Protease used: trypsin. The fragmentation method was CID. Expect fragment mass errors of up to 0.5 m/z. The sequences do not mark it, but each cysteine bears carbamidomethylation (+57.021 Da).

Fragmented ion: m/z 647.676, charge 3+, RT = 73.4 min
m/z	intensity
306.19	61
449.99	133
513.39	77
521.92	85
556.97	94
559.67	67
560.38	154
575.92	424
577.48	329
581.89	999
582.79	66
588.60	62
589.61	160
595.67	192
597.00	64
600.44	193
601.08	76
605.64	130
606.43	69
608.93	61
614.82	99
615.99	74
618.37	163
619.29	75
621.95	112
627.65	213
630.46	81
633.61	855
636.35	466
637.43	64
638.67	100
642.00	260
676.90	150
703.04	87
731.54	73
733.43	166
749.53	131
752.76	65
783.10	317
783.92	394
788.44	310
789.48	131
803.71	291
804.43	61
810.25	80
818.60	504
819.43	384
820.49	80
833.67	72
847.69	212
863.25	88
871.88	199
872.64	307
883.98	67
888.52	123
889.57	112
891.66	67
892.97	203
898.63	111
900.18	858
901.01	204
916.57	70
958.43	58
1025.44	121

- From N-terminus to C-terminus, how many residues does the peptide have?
  16 residues.

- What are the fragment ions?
  y5 (636.35), y6 (749.53), y9++ (556.97), y12++ (752.76), y13++ (803.71), y14++ (871.88), y14+++ (581.89), b8 (958.43), b10++ (597.00), b13++ (783.10), y5-H2O (618.37), y6-H2O (731.54), y10++ or y15+++ (614.82), p-H2O+++ (642.00), y5 13C (637.43)

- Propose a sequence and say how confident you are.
  VVHTNYDEYAIFLTKK [very high, 99%]

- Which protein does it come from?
  Protein AMBP (AMBP, P02760), residues 122 to 137.

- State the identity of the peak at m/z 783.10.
  The annotation at m/z 783.10 is b13++, which stands for the first 13 residues (VVHTNYDEYAIFL), charge 2+.